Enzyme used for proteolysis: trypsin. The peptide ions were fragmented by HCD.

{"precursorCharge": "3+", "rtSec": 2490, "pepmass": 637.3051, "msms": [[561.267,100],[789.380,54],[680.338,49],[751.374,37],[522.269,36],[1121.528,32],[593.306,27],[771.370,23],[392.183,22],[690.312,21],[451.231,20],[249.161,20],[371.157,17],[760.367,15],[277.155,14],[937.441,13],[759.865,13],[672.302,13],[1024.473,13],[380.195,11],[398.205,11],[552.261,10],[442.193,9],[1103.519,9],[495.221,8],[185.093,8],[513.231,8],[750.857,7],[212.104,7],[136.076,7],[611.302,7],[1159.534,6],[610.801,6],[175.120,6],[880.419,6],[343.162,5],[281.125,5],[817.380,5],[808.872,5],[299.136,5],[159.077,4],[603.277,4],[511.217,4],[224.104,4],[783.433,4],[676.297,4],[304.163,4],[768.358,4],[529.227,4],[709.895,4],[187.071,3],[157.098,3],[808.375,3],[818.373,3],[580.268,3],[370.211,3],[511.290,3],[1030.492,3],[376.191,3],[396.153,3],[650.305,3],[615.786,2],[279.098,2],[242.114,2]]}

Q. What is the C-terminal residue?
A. Arginine, symbol R.

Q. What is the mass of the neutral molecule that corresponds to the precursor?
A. M = (m/z − 1.00728) × 3 = 1908.893 Da.

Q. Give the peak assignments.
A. 561.267 = y(11)++, 789.380 = b(8)+, 680.338 = y(6)+, 751.374 = y(7)+, 522.269 = y(4)+, 1121.528 = y(11)+, 593.306 = y(5)+, 771.370 = b(8)-H2O+, 392.183 = b(3)+, 690.312 = b(7)+, 451.231 = y(3)+, 249.161 = a(2)+, 371.157 = internal PSGE, 760.367 = y(16)++ 13C, 277.155 = b(2)+, 937.441 = y(9)+, 759.865 = y(16)++, 672.302 = b(7)-H2O+, 1024.473 = y(10)+, 398.205 = internal PGGSV, 552.261 = y(11)-H2O++, 442.193 = internal PSGEA, 1103.519 = y(11)-H2O+, 185.093 = internal PS, 750.857 = y(16)-H2O++, 212.104 = internal PGG, 136.076 = imm(Y), 611.302 = y(12)++ 13C, 1159.534 = b(12)+, 610.801 = y(12)++, 175.120 = y(1)+, 880.419 = y(8)+, 817.380 = y(17)++, 808.872 = y(17)-NH3++, 299.136 = internal PGGS, 159.077 = internal AS, 603.277 = b(6)+, 224.104 = internal PSG-H2O, 304.163 = y(2)+, 529.227 = internal PSGEAS, 187.071 = internal GE, 157.098 = internal PS-CO, 808.375 = y(17)-H2O++, 1030.492 = b(11)+, 376.191 = y(7)++, 279.098 = internal YD, 242.114 = internal PSG

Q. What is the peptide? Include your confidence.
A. IYDPGGSVPSGEASAAFER
Assignment confidence: confident, 99%

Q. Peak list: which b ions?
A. b2, b3, b6, b7, b8, b11 and b12.

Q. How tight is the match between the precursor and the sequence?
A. By calculation the m/z is 637.3024, which means an error of +4.2 ppm.

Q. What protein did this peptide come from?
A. TNFAIP3-interacting protein 1 (TNIP1, Q15025), residues 9 to 27.